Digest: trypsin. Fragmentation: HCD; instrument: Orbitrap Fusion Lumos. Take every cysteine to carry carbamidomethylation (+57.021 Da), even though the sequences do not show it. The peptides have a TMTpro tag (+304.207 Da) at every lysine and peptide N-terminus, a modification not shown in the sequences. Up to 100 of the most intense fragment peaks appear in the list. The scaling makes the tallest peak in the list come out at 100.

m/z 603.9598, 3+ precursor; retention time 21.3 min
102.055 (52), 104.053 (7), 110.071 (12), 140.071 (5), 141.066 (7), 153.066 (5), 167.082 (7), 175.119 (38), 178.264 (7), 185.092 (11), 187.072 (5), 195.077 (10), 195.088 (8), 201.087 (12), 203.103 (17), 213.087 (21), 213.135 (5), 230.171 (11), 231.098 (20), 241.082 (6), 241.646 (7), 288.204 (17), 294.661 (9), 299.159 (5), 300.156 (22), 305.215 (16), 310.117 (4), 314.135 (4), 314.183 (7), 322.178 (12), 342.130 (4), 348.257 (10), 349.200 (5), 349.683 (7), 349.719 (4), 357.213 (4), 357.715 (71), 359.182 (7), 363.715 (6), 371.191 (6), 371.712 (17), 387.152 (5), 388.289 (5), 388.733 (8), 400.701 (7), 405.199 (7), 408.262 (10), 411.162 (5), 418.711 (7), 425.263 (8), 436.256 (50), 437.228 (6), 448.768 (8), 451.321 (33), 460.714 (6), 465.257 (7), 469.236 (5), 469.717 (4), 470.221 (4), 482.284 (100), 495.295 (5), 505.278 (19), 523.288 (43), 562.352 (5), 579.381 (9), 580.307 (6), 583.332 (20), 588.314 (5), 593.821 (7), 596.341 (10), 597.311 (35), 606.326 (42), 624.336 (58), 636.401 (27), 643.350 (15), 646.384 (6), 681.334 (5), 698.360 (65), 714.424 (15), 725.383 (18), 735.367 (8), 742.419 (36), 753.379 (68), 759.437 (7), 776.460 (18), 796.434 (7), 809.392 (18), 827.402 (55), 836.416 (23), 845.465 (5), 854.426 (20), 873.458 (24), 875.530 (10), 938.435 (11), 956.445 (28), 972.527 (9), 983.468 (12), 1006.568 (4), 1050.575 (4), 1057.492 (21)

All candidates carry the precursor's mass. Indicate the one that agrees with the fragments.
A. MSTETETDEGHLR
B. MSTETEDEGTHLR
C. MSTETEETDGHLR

C fits best. Per candidate, the matched b and y ions number 15 for A, 14 for B and 19 for C.

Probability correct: 0.99
Ion assignments:
* 102.055 = immonium E
* 104.053 = immonium M
* 110.071 = immonium H
* 175.119 = y1
* 195.088 = internal GH
* 203.103 = internal TE-CO
* 213.087 = internal TE-H2O
* 213.135 = y3++
* 231.098 = internal TE
* 241.646 = y4++
* 288.204 = y2
* 299.159 = y5++
* 305.215 = whole tag
* 310.117 = internal DGH
* 349.683 = y6++
* 405.199 = y7-H2O++
* 408.262 = a1
* 411.162 = internal TDGH
* 425.263 = y3
* 436.256 = b1
* 465.257 = y4-NH3
* 469.717 = y8-H2O++
* 470.221 = y8-H2O++ iso1
* 482.284 = y4
* 495.295 = a2
* 505.278 = b2-H2O
* 523.288 = b2
* 596.341 = a3
* 597.311 = y5
* 606.326 = b3-H2O
* 624.336 = b3
* 681.334 = y6-NH3
* 698.360 = y6
* 725.383 = a4
* 735.367 = b4-H2O
* 753.379 = b4
* 809.392 = y7-H2O
* 827.402 = y7
* 836.416 = b5-H2O
* 854.426 = b5
* 938.435 = y8-H2O
* 956.445 = y8
* 983.468 = b6
* 1057.492 = y9